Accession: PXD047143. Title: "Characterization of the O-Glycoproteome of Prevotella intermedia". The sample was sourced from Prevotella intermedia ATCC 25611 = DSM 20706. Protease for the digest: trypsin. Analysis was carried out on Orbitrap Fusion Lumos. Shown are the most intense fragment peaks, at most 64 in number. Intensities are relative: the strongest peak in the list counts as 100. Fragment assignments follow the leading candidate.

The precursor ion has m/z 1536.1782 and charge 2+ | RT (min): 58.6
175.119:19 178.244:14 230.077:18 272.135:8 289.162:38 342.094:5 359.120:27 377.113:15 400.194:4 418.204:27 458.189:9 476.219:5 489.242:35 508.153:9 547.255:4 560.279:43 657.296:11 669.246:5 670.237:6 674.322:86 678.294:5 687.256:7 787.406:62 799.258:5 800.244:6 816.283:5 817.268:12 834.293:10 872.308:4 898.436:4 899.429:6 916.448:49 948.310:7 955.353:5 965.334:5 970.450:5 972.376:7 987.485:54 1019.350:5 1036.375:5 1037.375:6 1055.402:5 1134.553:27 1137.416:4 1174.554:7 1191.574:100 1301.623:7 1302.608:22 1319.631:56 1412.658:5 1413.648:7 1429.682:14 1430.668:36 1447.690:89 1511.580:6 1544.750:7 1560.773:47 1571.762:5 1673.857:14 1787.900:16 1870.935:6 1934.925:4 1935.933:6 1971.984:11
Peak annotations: {"y1": 175.119, "b2": 230.077, "y2-NH3": 272.135, "y2": 289.162, "b3-NH3": 342.094, "b3": 359.120, "NDM[+15.9949] internal": 377.113, "y3-H2O": 400.194, "y3": 418.204, "b4": 458.189, "TM[+15.9949]NL internal": 476.219, "y4": 489.242, "NDM[+15.9949]M internal": 508.153, "y5": 560.279, "y6-NH3": 657.296, "b6-H2O": 669.246, "b6-NH3": 670.237, "y6": 674.322, "b6": 687.256, "y7": 787.406, "b7-H2O": 816.283, "b7-NH3": 817.268, "b7": 834.293, "y8-H2O": 898.436, "y8-NH3": 899.429, "y8": 916.448, "b8-NH3": 948.310, "b8": 965.334, "y9-NH3": 970.450, "b9-CH4SO": 972.376, "y9": 987.485, "b9-NH3": 1019.350, "b9": 1036.375, "b9 iso1": 1037.375, "y10": 1134.553, "b10": 1137.416, "y11-NH3": 1174.554, "y11": 1191.574, "y12-H2O": 1301.623, "y12-NH3": 1302.608, "y12": 1319.631, "y13-H2O": 1429.682, "y13-NH3": 1430.668, "y13": 1447.690, "b13": 1511.580, "y14": 1560.773, "y15": 1673.857, "y16": 1787.900, "y17-CH4SO": 1870.935, "y17": 1934.925, "y17 iso1": 1935.933, "y18-CH4SO": 1971.984}
Peptide matches: {"DNEVNDM[+15.9949]MATM[+15.9949]NLIQQGFAEINAAENR": "secure"}
PTMs: oxidation on M7 and oxidation on M11
Formula: C124H199N37O48S3
Monoisotopic mass: 3070.3430 Da
Precursor mass error: -0.4 ppm
Share of listed intensity explained: 94%
Cleavages seen: 24 of 26
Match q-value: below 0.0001
Protein's organism: Prevotella intermedia
Precursor neutral mass: 3070.342 Da